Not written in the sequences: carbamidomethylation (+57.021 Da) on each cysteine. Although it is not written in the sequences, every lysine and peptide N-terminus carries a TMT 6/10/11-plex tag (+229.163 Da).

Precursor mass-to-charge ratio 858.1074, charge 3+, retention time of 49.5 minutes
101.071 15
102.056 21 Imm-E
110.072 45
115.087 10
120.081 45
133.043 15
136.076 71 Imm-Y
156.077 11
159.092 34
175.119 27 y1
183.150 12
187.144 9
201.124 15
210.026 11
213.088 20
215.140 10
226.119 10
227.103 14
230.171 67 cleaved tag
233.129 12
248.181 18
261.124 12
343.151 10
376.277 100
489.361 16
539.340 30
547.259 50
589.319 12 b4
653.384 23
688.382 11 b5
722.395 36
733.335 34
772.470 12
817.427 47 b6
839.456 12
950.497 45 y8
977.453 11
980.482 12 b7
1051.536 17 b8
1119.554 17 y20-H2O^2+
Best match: SGNTVEYALTDLEPATEYTLR (prob. 90%)
PTMs: only the fixed ones; Molecular formula: C110[13C]4H179N26[15N]O40; Monoisotopic mass: 2571.2907 Da; Error: +3.7 ppm; Backbone bonds with an ion: 7 of 20; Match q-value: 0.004; Source protein: Tenascin (TNC, P24821); Neutral mass: 2571.300 Da; Peptide ends: one end was not made by the enzyme; Order not fixed by the main ion series: S1-T4, L9-E13, P14-L20

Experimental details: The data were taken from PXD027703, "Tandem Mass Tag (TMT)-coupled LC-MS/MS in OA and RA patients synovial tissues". The sample comes from Homo sapiens. Recorded for this sample: run type: fraction series; material: synovial tissue; mixed groups: rheumatoid arthritis pools and osteoarthritis pools; extract: high pH reversed-phase peptide fraction. Enzymatic digestion was performed using trypsin. Run on Q Exactive, fragmented with HCD.